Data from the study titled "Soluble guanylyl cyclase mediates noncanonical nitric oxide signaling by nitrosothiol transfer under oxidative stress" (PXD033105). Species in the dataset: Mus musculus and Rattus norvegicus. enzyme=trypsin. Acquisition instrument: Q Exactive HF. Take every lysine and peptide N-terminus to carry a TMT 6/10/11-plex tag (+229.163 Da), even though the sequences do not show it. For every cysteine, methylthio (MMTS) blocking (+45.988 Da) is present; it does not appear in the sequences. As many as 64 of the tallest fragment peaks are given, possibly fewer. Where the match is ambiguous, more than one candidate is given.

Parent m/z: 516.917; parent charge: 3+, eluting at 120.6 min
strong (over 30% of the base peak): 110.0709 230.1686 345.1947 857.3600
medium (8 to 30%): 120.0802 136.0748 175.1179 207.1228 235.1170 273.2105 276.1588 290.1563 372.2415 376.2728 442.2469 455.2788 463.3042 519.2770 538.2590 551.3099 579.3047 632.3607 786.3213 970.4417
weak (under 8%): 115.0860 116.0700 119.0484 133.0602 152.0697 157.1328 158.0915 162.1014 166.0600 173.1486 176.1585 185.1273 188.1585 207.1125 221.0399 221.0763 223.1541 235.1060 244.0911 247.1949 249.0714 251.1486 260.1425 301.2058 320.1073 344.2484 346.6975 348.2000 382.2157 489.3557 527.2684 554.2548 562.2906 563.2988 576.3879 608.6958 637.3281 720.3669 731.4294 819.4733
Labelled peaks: {"y1": 175.1179, "y4": 538.2590, "y5": 637.3281, "y6": 786.3213, "y7": 857.3600, "y8": 970.4417, "y9^2": 554.2548, "b1": 345.1947, "b2": 442.2469, "b3": 579.3047, "b3^2": 290.1563, "b4^2": 346.6975, "b5^2": 382.2157, "y1-NH3": 158.0915, "a3": 551.3099, "int(LA-CO)": 157.1328, "int(LA)": 185.1273, "int(AY-CO)": 207.1125, "int(PH-CO)": 207.1228, "int(AC)": 221.0399, "int(CV-CO)": 221.0763, "int(HL-CO)": 223.1541, "int(AY)": 235.1060, "int(PH)": 235.1170, "int(CV)": 249.0714, "int(HL)": 251.1486, "int(ACV)": 320.1073, "int(PHL)": 348.2000, "H immonium": 110.0709, "Y immonium": 136.0748, "cleaved tag": 230.1686}
Sequence: DPHLACVAYER
Estimated confidence: 99%
Modifications: only the fixed ones
Molecular formula: C64[13C]4H106N17[15N]O19S2
Share of listed intensity explained: 66%
Cleavages seen: 8 of 10
Observed mass: 1547.729 Da